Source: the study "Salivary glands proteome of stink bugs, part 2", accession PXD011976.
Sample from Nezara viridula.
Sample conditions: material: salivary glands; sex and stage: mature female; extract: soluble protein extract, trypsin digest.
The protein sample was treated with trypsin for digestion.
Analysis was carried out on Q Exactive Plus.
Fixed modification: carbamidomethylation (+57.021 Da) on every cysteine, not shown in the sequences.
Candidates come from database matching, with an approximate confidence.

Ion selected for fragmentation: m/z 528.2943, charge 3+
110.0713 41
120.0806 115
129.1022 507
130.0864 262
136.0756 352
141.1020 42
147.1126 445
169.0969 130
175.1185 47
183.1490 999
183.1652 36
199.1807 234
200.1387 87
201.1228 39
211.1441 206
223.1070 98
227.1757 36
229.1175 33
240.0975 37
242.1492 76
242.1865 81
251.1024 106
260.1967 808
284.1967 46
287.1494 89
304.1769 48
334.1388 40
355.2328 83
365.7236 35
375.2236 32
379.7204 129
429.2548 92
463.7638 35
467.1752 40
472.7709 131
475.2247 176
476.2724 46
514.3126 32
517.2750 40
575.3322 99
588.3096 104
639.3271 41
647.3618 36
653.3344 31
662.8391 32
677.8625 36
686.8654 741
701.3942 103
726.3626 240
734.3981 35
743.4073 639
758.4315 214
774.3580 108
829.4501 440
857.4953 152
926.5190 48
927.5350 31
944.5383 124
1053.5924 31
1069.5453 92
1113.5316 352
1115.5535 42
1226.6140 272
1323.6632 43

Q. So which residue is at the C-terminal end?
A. Lysine (K)

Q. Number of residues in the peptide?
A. Residue count: 13.

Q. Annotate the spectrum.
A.
183.1490 a2
260.1967 y2
686.8654 y11²⁺
743.4073 y12²⁺
129.1022 y1-H2O
147.1126 y1
136.0756 Imm-Y
130.0864 y1-NH3
726.3626 y6
758.4315 b6
211.1441 b2
857.4953 b7
472.7709 b8²⁺
379.7204 b6²⁺
944.5383 b8
120.0806 Imm-F
251.1024 internal SY
223.1070 internal SY-CO
429.2548 b7²⁺
1069.5453 y9
242.1865 y2-H2O
304.1769 internal FR
926.5190 b8-H2O
476.2724 y4
1323.6632 b11
639.3271 y5
467.1752 internal SYTD
201.1228 internal DL-CO
677.8625 y11-H2O²⁺
463.7638 b8-H2O²⁺
734.3981 y12-H2O²⁺
229.1175 internal DL
375.2236 y3
514.3126 b4
653.3344 b11-H2O²⁺

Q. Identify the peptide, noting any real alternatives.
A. PIFRPFVSYTDLK 0.99